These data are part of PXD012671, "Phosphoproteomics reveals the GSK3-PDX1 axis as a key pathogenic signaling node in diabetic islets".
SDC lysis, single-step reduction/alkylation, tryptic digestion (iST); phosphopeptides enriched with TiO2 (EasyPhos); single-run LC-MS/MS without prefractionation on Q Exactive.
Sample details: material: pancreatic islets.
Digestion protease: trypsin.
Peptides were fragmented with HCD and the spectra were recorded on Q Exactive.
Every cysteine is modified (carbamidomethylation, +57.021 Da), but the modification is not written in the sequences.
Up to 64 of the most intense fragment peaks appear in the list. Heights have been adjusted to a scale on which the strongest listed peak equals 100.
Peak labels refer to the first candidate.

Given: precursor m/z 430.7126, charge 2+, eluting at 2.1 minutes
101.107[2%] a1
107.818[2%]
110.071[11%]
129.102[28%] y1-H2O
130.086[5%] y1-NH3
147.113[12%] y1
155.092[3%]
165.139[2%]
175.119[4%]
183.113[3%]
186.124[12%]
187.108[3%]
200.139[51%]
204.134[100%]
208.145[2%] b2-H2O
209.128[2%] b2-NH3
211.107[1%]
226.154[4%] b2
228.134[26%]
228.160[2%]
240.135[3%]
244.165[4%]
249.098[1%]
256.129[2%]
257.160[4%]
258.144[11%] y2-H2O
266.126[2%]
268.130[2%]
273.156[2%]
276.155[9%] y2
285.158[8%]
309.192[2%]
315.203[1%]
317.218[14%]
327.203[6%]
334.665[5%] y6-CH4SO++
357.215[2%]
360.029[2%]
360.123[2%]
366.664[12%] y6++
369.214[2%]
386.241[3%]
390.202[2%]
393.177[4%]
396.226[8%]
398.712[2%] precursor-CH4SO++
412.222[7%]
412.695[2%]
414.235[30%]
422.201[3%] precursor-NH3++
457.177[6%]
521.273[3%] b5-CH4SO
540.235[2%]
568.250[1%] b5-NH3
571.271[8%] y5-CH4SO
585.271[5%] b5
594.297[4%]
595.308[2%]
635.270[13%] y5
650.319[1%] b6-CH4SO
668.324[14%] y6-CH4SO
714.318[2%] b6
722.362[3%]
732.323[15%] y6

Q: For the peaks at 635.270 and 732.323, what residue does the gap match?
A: The match is proline (P): gap 97.053, residue mass 97.053.

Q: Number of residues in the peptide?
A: Its length is 7 residues.

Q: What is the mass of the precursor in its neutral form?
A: 859.411 Da. Working: subtract the proton mass 1.00728 from the m/z, then multiply by 2.

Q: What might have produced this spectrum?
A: KPPM(ox)DEK [almost certain]

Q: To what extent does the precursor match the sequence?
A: The mass error is -0.4 ppm, as the calculated m/z is 430.7128.